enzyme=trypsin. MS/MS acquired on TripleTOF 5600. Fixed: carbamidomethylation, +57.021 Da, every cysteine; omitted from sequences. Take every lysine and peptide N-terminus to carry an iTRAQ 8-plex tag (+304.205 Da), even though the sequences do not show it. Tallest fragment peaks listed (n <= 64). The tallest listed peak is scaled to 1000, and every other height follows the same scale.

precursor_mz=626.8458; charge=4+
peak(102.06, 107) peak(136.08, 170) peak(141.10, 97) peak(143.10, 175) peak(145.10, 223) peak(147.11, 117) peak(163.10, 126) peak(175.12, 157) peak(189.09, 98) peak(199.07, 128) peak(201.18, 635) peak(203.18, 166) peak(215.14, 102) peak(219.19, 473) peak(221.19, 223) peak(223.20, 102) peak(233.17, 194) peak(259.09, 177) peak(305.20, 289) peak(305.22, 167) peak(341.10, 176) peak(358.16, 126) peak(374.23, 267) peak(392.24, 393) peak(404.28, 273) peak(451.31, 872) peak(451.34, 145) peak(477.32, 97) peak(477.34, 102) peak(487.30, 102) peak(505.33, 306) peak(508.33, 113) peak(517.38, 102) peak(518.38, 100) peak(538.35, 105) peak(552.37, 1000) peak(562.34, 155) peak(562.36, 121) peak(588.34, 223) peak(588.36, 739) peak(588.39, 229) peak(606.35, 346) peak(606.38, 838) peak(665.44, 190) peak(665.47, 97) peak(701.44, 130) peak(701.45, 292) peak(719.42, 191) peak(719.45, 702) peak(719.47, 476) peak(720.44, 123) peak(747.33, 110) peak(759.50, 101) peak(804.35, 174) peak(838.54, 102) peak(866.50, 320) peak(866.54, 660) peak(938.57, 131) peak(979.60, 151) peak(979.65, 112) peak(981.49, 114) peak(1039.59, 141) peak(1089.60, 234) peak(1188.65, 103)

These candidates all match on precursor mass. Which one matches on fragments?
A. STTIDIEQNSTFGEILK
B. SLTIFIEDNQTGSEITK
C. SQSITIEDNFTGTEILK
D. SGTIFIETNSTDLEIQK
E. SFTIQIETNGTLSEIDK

The peptide is SLTIFIEDNQTGSEITK (B). How many b and y ions match? 2 for A, 10 for B, 2 for C, 2 for D and 2 for E.

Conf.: 99%
Explained peaks: {"y_1": 451.31, "y_2": 552.37, "y_3": 665.44, "y_7": 1039.59, "b_1": 392.24, "b_2": 505.33, "b_3": 606.38, "b_4": 719.45, "b_5": 866.54, "b_6": 979.60, "b_3-H2O": 588.36, "b_4-H2O": 701.45, "a_2": 477.34, "immonium E": 102.06}